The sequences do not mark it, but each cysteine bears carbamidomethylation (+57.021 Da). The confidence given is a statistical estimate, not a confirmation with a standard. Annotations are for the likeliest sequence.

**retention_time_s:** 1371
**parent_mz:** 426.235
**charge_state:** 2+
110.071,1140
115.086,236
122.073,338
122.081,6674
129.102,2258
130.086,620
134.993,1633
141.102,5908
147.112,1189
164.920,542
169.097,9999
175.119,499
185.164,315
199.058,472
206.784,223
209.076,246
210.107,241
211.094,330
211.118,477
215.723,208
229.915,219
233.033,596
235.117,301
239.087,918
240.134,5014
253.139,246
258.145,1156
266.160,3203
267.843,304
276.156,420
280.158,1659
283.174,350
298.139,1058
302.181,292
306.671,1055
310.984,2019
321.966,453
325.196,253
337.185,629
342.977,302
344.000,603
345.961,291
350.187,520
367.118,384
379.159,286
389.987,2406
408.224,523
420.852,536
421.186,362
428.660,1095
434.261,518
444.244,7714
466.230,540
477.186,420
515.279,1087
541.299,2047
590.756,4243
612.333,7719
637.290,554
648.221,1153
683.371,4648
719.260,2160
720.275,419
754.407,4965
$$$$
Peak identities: 147.11 is y1, 276.16 is y2, 444.24 is y4, 541.30 is y5, 612.33 is y6, 306.67 is y6++, 683.37 is y7, 754.41 is y8, 169.10 is b2, 240.13 is b3, 408.22 is b5, 129.10 is y1-H2O, 130.09 is y1-NH3, 258.15 is y2-H2O, 141.10 is a2, 298.14 is PAE internal, 337.19 is AAPP internal
Interpretation: PAAAPPAEK
Probability: 0.99
Elemental formula: C38H62N10O12
Share of listed intensity explained: 57%
Protein match: Histone H1.2 (H1-2, P16403)
Position in protein: 9-17
Neutral mass: 850.455 Da

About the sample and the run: The sample derives from Homo sapiens. Fragmentation was done with HCD.